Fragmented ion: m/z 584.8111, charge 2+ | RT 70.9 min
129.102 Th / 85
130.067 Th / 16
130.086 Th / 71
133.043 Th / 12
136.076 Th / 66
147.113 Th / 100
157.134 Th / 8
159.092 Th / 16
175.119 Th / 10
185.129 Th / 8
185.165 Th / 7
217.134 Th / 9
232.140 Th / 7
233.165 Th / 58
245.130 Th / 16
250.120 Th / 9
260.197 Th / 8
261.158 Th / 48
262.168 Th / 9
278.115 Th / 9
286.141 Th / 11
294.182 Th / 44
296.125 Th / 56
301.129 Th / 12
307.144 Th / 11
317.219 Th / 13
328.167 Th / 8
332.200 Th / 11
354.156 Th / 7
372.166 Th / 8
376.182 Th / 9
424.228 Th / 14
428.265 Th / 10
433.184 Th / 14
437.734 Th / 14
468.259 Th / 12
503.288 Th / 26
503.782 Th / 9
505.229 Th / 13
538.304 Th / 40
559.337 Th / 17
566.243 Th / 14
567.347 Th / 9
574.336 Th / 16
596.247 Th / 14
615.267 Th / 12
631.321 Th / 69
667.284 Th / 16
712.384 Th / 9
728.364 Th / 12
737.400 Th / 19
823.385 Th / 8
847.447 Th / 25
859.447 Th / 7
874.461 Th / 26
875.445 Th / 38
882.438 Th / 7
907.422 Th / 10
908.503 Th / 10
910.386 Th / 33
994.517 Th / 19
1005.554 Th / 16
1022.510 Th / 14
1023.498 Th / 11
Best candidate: YPVRDPFFK
Estimated confidence: very high, 99%
Modified residues: none; Theoretical neutral mass: 1167.6077 Da; Share of listed intensity explained: 48%; Bonds covered: 5 of 8; Source protein: Presequence protease, mitochondrial (A0A8R2R3P3); Protein positions: 115-123; Organism: Bombyx mori; Neutral mass: 1167.608 Da; Order taken from the database: V3-D5, P6-F7
Fragment matches:
  147.113 y1
  129.102 y1-H2O
  130.086 y1-NH3
  631.321 b5
  136.076 imm(Y)
  294.182 y2
  538.304 y4
  875.445 b7
  847.447 a7
  994.517 a8
  1005.554 y8
  424.228 y3-NH3
  1022.510 b8
  468.259 int. PVRD
  332.200 a3
  908.503 y7
  712.384 int. PVRDPF

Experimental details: The sample was taken from Bombyx mori. Sample conditions: material: whole animal; time: egg, freshly laid (white); stage: egg. Peptides were generated by digestion with trypsin. Data were collected with HCD fragmentation on Orbitrap Exploris 480.